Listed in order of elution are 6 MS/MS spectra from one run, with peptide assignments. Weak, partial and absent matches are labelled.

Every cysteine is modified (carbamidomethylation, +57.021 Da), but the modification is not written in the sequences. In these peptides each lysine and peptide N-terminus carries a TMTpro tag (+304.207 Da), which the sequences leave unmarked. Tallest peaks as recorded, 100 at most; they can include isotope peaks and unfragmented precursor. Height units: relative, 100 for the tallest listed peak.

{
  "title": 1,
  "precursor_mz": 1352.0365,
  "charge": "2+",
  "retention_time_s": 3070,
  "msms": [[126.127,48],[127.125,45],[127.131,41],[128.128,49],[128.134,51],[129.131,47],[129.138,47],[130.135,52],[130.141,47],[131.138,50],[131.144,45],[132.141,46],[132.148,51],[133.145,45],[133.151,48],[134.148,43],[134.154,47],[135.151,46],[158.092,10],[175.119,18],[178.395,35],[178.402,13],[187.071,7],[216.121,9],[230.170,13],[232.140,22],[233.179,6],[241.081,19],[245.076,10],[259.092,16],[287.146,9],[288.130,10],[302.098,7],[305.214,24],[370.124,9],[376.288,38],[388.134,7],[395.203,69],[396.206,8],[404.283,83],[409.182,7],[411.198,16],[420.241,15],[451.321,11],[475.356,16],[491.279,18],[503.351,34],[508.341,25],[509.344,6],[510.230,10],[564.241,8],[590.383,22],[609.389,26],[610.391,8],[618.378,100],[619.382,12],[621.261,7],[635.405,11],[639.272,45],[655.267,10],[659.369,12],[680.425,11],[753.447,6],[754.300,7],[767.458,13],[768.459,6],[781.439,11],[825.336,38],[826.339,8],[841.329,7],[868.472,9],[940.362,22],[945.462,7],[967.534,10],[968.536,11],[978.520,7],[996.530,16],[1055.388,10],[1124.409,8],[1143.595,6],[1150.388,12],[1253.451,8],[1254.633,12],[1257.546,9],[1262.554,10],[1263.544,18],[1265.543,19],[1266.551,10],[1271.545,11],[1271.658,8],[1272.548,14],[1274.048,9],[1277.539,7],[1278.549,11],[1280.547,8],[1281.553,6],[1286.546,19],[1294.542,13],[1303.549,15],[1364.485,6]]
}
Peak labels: 175.119 y1 +R; 232.140 y2 +G; 395.203 y3 +Y; 510.230 y4 +D; 639.272 y5 +E; 754.300 y6 +D; 825.336 y7 +A; 940.362 y8 +D; 1055.388 y9 +D; 404.283 b1 +V; 503.351 b2 +V; 618.378 b3 +D; 781.439 b4 +Y; 158.092 y1-NH3; 621.261 y5-H2O; 1124.409 y10-H3PO4; 1253.451 y11-H3PO4; 978.520 b6-H3PO4; 376.288 a1; 475.356 a2; 590.383 a3; 753.447 a4; 187.071 internal-DA; 245.076 internal-DE; 302.098 internal-DDA; 305.214 tag ion; 126.127 reporter; 127.125 reporter; 127.131 reporter; 128.128 reporter; 128.134 reporter; 129.131 reporter; 129.138 reporter; 130.135 reporter; 130.141 reporter; 131.138 reporter; 131.144 reporter; 132.141 reporter; 132.148 reporter; 133.145 reporter; 133.151 reporter; 134.148 reporter; 134.154 reporter; 135.151 reporter; 396.206 y3 isotope; 619.382 b3 isotope; 826.339 y7 isotope
Possible sequences:
  VVDYS[Phospho]QFQES[Phospho]DDADEDYGR isolated at M+1 | 99%
Modifications: phosphorylation on S5 and phosphorylation on S10; Elemental formula: C102[13C]7H159N25[15N]2O49P2; Bonds covered: 13 of 18

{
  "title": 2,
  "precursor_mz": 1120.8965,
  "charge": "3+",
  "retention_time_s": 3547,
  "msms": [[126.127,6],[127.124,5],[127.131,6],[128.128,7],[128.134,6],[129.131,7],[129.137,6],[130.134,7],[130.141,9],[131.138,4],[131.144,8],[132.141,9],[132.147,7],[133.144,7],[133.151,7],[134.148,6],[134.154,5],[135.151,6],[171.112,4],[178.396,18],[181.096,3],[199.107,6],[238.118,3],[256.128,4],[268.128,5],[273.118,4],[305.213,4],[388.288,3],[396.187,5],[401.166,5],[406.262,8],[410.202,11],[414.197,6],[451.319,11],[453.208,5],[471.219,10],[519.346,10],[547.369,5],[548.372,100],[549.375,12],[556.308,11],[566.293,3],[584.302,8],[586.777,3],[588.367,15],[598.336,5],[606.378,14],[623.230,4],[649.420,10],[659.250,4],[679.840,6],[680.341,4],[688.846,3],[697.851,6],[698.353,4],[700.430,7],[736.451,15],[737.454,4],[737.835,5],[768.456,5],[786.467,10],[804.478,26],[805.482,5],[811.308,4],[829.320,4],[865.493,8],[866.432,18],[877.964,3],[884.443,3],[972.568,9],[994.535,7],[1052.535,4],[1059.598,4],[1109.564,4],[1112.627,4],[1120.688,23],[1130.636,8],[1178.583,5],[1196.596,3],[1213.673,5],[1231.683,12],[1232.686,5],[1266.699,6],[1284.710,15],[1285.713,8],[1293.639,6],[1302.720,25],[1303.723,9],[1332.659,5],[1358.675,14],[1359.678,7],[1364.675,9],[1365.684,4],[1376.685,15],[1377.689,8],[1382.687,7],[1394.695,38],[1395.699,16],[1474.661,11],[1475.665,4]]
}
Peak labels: 451.319 y1 +K; 548.372 y2 +P; 649.420 y3 +T; 736.451 y4 +S; 865.493 y5 +E; 994.535 y6 +E; 1109.564 y7 +D; 1196.596 y8 +S; 1394.695 y10 +PT; 697.851 y10++; 406.262 b1 +T; 519.346 b2 +L; 606.378 b3 +S; 804.478 b5 +PT; 972.568 b7 +PA; 1059.598 b8 +S; 1130.636 b9 +A; 1382.687 b11 +T[Phospho]A; 1178.583 y8-H2O; 1376.685 y10-H2O; 688.846 y10-H2O++; 588.367 b3-H2O; 786.467 b5-H2O; 1112.627 b9-H2O; 1213.673 b10-H3PO4; 1293.639 b10-H2O; 1284.710 b11-H3PO4; 1364.675 b11-H2O; 171.112 internal-GI; 181.096 internal-PT-H2O; 199.107 internal-PT; 238.118 internal-PAS-H2O; 256.128 internal-PAS; 273.118 internal-SQG; 401.166 internal-PTSD; 414.197 internal-PTSQ; 471.219 internal-PTSQG; 584.302 internal-PTSQGI; 659.250 internal-PTSDEE; 305.213 tag ion; 126.127 reporter; 127.124 reporter; 127.131 reporter; 128.128 reporter; 128.134 reporter; 129.131 reporter; 129.137 reporter; 130.134 reporter; 130.141 reporter; 131.138 reporter; 131.144 reporter; 132.141 reporter; 132.147 reporter; 133.144 reporter; 133.151 reporter; 134.148 reporter; 134.154 reporter; 135.151 reporter; 549.375 y2 isotope; 698.353 y10++ isotope; 737.454 y4 isotope; 805.482 b5 isotope; 1285.713 b11-H3PO4 isotope; 1365.684 b11-H2O isotope; 1377.689 y10-H2O isotope; 1395.699 y10 isotope
Possible sequences:
  TLSPTPASAT[Phospho]APTSQGIPTSDEESTPK isolated at M+1 | 30%
  TLSPT[Phospho]PASATAPTSQGIPTSDEESTPK isolated at M+1 | 25%
  TLS[Phospho]PTPASATAPTSQGIPTSDEESTPK isolated at M+1 | 15%
  TLSPTPASATAPTS[Phospho]QGIPTSDEESTPK isolated at M+1 | 15%
The site of the modification is ambiguous.

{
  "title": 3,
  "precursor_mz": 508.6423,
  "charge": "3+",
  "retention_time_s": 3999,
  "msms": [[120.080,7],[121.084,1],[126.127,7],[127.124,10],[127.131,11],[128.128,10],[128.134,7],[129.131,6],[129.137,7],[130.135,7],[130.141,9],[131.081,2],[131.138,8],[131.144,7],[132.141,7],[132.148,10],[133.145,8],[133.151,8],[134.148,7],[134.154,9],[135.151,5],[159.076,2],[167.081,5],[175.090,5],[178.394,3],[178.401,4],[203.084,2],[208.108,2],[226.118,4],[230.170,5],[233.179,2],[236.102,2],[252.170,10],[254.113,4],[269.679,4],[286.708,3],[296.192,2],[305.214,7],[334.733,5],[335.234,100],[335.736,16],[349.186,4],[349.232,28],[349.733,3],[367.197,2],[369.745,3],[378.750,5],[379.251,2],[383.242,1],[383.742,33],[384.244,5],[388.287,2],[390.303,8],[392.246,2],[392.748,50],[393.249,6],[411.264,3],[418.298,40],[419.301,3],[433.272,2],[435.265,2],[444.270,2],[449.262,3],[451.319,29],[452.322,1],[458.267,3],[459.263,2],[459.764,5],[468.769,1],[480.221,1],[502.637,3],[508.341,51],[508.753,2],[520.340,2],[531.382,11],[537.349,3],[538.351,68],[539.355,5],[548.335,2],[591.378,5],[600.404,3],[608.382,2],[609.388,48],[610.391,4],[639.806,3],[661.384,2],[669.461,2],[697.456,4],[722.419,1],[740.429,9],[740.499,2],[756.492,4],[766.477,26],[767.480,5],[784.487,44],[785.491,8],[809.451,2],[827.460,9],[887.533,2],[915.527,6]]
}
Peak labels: 451.319 y1 +K; 538.351 y2 +S; 269.679 y2++; 609.388 y3 +A; 740.429 y4 +M; 827.460 y5 +S; 418.298 b1 +I; 531.382 b2 +L; 600.404 b3 +S[Dehydrated]; 697.456 b4 +P; 784.487 b5 +S; 915.527 b6 +M; 520.340 y2-H2O; 591.378 y3-H2O; 296.192 y3-H2O++; 722.419 y4-H2O; 809.451 y5-H2O; 766.477 b5-H2O; 390.303 a1; 669.461 a4; 756.492 a5; 887.533 a6; 502.637 parent-H2O+++; 131.081 internal-AS-CO; 159.076 internal-AS; 167.081 internal-S[Dehydrated]P; 175.090 internal-MA-CO; 203.084 internal-MA; 236.102 internal-S[Dehydrated]PS-H2O; 254.113 internal-S[Dehydrated]PS; 367.197 internal-LS[Dehydrated]PS; 305.214 tag ion; 126.127 reporter; 127.124 reporter; 127.131 reporter; 128.128 reporter; 128.134 reporter; 129.131 reporter; 129.137 reporter; 130.135 reporter; 130.141 reporter; 131.138 reporter; 131.144 reporter; 132.141 reporter; 132.148 reporter; 133.145 reporter; 133.151 reporter; 134.148 reporter; 134.154 reporter; 135.151 reporter; 419.301 b1 isotope; 452.322 y1 isotope; 539.355 y2 isotope; 610.391 y3 isotope; 767.480 b5-H2O isotope; 785.491 b5 isotope
Possible sequences:
  ILS[Dehydrated]PSMASK | 90%
Modifications: dehydration on S3; Elemental formula: C56[13C]14H120N12[15N]4O18S; Bonds covered: 8 of 8; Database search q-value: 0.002

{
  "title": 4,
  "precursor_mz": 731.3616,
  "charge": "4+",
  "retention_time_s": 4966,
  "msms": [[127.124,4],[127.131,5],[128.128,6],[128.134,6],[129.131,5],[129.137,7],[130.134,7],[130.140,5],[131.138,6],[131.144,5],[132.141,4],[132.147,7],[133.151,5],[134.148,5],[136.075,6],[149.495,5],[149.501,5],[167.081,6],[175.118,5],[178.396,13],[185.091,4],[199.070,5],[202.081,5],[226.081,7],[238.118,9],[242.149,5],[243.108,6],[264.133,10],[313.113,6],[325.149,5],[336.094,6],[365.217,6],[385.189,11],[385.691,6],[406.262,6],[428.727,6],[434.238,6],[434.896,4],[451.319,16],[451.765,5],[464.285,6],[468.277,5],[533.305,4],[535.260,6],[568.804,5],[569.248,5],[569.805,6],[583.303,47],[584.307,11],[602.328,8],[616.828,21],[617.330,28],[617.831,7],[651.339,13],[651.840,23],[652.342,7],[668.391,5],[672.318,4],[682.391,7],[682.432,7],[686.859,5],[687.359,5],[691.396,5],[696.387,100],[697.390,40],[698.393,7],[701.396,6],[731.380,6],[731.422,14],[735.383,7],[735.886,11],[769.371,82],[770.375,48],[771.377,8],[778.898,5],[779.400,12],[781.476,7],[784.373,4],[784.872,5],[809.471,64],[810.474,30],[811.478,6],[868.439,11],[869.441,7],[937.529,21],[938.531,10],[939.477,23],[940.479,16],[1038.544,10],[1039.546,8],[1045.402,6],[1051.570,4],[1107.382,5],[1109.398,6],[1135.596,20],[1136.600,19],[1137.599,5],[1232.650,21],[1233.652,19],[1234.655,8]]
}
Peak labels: 175.118 y1 +R; 535.260 y4 +SWS; 672.318 y5 +H; 769.371 y6 +P; 385.189 y6++; 868.439 y7 +V; 939.477 y8 +A; 1038.544 y9 +V; 1135.596 y10 +P; 1232.650 y11 +P; 616.828 y11++; 784.373 y14++ +PAS[Phospho]; 468.277 b1 +Y; 583.303 b2 +D; 696.387 b3 +L; 809.471 b4 +I; 937.529 b5 +Q; 1051.570 b6 +N; 651.339 y12-H3PO4++; 686.859 y13-H3PO4++; 735.383 y14-H3PO4++; 778.898 y15-H3PO4++; 668.391 a3; 781.476 a4; 167.081 internal-SP-H2O; 185.091 internal-SP; 202.081 internal-NS; 242.149 internal-IQ; 243.108 internal-QN; 336.094 internal-PAS[Phospho]; 365.217 internal-PPVA; 464.285 internal-PPVAV; 136.075 Y immonium; 127.124 reporter; 127.131 reporter; 128.128 reporter; 128.134 reporter; 129.131 reporter; 129.137 reporter; 130.134 reporter; 130.140 reporter; 131.138 reporter; 131.144 reporter; 132.141 reporter; 132.147 reporter; 133.151 reporter; 134.148 reporter; 385.691 y6++ isotope; 584.307 b2 isotope; 617.330 y11++ isotope; 617.831 y11++ 2nd isotope; 651.840 y12-H3PO4++ isotope; 652.342 y12-H3PO4++ 2nd isotope; 687.359 y13-H3PO4++ isotope; 697.390 b3 isotope; 698.393 b3 2nd isotope; 735.886 y14-H3PO4++ isotope; 770.375 y6 isotope; 771.377 y6 2nd isotope; 779.400 y15-H3PO4++ isotope; 784.872 y14++ isotope; 810.474 b4 isotope; 811.478 b4 2nd isotope; 869.441 y7 isotope; 938.531 b5 isotope; 940.479 y8 isotope; 1039.546 y9 isotope; 1136.600 y10 isotope; 1137.599 y10 2nd isotope; 1233.652 y11 isotope; 1234.655 y11 2nd isotope
Possible sequences:
  YDLIQNSESPAS[Phospho]PPVAVPHSWSR isolated at M+1 | 99%
Modifications: phosphorylation on S12; Elemental formula: C121[13C]7H195N32[15N]2O42P; Bonds covered: 16 of 22; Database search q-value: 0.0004

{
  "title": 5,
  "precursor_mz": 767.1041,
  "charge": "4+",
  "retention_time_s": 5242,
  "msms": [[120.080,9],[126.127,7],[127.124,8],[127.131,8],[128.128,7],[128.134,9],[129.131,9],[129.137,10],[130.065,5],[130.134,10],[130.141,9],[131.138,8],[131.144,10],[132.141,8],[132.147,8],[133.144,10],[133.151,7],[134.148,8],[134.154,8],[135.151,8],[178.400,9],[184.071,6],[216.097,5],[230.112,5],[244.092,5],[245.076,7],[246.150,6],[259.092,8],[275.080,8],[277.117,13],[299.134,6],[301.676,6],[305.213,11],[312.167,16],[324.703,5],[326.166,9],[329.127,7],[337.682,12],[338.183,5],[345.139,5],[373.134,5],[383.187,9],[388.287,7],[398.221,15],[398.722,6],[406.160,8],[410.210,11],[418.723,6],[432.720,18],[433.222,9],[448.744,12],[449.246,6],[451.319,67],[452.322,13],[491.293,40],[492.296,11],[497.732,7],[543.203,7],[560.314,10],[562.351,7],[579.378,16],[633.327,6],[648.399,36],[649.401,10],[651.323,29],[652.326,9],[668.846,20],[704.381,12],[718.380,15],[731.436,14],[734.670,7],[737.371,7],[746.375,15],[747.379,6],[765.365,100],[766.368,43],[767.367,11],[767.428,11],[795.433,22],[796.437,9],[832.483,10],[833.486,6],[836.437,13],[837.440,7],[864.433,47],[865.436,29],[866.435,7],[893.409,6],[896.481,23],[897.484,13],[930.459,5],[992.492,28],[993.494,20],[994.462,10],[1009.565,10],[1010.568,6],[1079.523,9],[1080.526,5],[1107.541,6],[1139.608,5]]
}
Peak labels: 451.319 y1 +K; 579.378 y2 +Q; 746.375 y3 +S[Phospho]; 893.409 y4 +M[Oxidation]; 994.462 y5 +T; 497.732 y5++; 1107.541 y6 +L; 491.293 b1 +W; 651.323 b2 +C; 765.365 b3 +N; 864.433 b4 +V; 992.492 b5 +Q; 1079.523 b6 +S; 562.351 y2-NH3; 648.399 y3-H3PO4; 324.703 y3-H3PO4++; 795.433 y4-H3PO4; 398.221 y4-H3PO4++; 896.481 y5-H3PO4; 930.459 y5-CH4SO; 448.744 y5-H3PO4++; 1009.565 y6-H3PO4; 737.371 a3; 836.437 a4; 216.097 internal-QS; 230.112 internal-TQ; 244.092 internal-QD; 245.076 internal-DE; 259.092 internal-EE; 275.080 internal-CN; 277.117 internal-EF; 345.139 internal-TQD; 373.134 internal-QDE; 406.160 internal-EFE; 120.080 F immonium; 305.213 tag ion; 126.127 reporter; 127.124 reporter; 127.131 reporter; 128.128 reporter; 128.134 reporter; 129.131 reporter; 129.137 reporter; 130.134 reporter; 130.141 reporter; 131.138 reporter; 131.144 reporter; 132.141 reporter; 132.147 reporter; 133.144 reporter; 133.151 reporter; 134.148 reporter; 134.154 reporter; 135.151 reporter; 398.722 y4-H3PO4++ isotope; 449.246 y5-H3PO4++ isotope; 452.322 y1 isotope; 492.296 b1 isotope; 649.401 y3-H3PO4 isotope; 652.326 b2 isotope; 747.379 y3 isotope; 766.368 b3 isotope; 767.367 b3 2nd isotope; 796.437 y4-H3PO4 isotope; 837.440 a4 isotope; 865.436 b4 isotope; 866.435 b4 2nd isotope; 897.484 y5-H3PO4 isotope; 993.494 b5 isotope; 1010.568 y6-H3PO4 isotope; 1080.526 b6 isotope
Possible sequences:
  WCNVQSTQDEFEELTM[Oxidation]S[Phospho]QK isolated at M+1 | 99%
Modifications: oxidation on M16 and phosphorylation on S17; Elemental formula: C115[13C]14H201N28[15N]4O47PS2; Bonds covered: 12 of 18; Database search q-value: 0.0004

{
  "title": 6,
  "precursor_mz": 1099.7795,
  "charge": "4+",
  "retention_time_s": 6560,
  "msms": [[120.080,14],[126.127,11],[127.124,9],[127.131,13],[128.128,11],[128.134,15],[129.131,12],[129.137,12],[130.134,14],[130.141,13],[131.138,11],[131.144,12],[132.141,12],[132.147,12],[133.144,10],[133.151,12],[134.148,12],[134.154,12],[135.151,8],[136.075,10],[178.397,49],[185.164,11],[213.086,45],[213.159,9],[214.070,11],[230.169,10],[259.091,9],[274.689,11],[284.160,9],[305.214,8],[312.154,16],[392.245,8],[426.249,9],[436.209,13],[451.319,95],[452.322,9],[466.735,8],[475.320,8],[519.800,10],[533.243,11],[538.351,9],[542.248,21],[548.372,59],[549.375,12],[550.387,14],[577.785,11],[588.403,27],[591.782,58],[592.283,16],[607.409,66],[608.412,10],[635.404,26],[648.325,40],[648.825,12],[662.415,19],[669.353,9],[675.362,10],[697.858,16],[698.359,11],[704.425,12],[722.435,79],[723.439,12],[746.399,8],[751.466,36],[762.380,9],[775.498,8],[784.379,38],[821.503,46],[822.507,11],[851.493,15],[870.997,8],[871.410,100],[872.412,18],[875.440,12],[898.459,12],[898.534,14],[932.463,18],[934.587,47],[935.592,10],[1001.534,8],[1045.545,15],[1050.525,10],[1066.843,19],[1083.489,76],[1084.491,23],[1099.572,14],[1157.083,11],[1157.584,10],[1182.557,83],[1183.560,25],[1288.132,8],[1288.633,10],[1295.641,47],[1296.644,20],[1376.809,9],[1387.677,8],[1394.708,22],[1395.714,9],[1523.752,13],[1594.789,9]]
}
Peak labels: 451.319 y1 +K; 550.387 y2 +V; 607.409 y3 +G; 722.435 y4 +D; 821.503 y5 +V; 934.587 y6 +L; 1376.809 y10; 870.997 y14++; 392.245 b1 +S; 669.353 b3 +YN; 784.379 b4 +D; 871.410 b5 +S; 1083.489 b7 +PD; 1182.557 b8 +V; 1295.641 b9 +I; 1394.708 b10 +V; 1523.752 b11 +E; 1594.789 b12 +A; 704.425 y4-H2O; 1157.083 y20-H3PO4++; 1288.132 y22-H3PO4++; 1387.677 y24-H3PO4++; 185.164 internal-VI-CO; 213.086 internal-PD; 213.159 internal-VI; 312.154 internal-PDV; 120.080 F immonium; 136.075 Y immonium; 305.214 tag ion; 126.127 reporter; 127.124 reporter; 127.131 reporter; 128.128 reporter; 128.134 reporter; 129.131 reporter; 129.137 reporter; 130.134 reporter; 130.141 reporter; 131.138 reporter; 131.144 reporter; 132.141 reporter; 132.147 reporter; 133.144 reporter; 133.151 reporter; 134.148 reporter; 134.154 reporter; 135.151 reporter; 452.322 y1 isotope; 608.412 y3 isotope; 723.439 y4 isotope; 822.507 y5 isotope; 872.412 b5 isotope; 935.592 y6 isotope; 1084.491 b7 isotope; 1157.584 y20-H3PO4++ isotope; 1183.560 b8 isotope; 1288.633 y22-H3PO4++ isotope; 1296.644 b9 isotope; 1395.714 b10 isotope
Possible sequences:
  SYNDSPDVIVEAQFDGS[Phospho]DSEDGHGITQNVLVDGVK isolated at M+1 | 50%
  SYNDSPDVIVEAQFDGSDS[Phospho]EDGHGITQNVLVDGVK isolated at M+1 | 45%
The site of the modification is ambiguous.

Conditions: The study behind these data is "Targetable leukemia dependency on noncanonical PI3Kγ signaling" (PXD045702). Origin (species): Homo sapiens. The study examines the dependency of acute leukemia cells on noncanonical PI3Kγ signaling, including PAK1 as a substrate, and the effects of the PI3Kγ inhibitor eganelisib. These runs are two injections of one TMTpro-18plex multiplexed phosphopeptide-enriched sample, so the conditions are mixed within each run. Experimental condition: extract: phosphopeptide enrichment (Fe-NTA). The peptides result from digestion with trypsin. Tandem mass spectra were obtained on Orbitrap Fusion Lumos by means of HCD fragmentation.